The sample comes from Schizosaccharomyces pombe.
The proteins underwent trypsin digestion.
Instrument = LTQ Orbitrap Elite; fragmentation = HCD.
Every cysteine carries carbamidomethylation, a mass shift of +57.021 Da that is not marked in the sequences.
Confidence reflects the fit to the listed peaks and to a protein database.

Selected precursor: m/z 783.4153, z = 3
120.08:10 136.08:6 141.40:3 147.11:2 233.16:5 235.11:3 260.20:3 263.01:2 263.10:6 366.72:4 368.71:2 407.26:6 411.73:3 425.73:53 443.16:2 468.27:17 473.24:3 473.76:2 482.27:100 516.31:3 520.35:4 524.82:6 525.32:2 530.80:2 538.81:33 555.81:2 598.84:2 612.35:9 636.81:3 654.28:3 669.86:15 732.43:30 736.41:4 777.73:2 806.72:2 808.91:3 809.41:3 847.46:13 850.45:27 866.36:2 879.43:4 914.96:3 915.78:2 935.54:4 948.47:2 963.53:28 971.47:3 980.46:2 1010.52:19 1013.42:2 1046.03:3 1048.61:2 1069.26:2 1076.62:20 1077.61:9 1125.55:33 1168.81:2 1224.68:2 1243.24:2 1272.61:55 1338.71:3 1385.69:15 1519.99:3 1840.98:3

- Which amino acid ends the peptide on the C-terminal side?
  K, lysine.

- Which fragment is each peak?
  y1 147.11 | y2 260.20 | y3 407.26 | y4 520.35 | y6 732.43 | y6^2+ 366.72 | y7 847.46 | y8 1010.52 | y9 1125.55 | y10 1272.61 | y10^2+ 636.81 | y11 1385.69 | b6 736.41 | b6^2+ 368.71 | b7 850.45 | b7^2+ 425.73 | b8 963.53 | b8^2+ 482.27 | b9 1076.62 | b9^2+ 538.81 | b10^2+ 612.35 | b11 1338.71 | b11^2+ 669.86 | b13^2+ 808.91 | b8-NH3^2+ 473.76 | a8 935.54 | precursor-NH3^3+ 777.73 | FD-CO internal 235.11 | FD internal 263.10 | PDLF internal 473.24 | Imm-F 120.08 | Imm-Y 136.08

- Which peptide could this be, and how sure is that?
  THRLDLNILFDYDPDLFLK
Confidence in the match: high

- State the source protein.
  Elongator complex protein 1 (elp1, O59704), residues 697 to 715.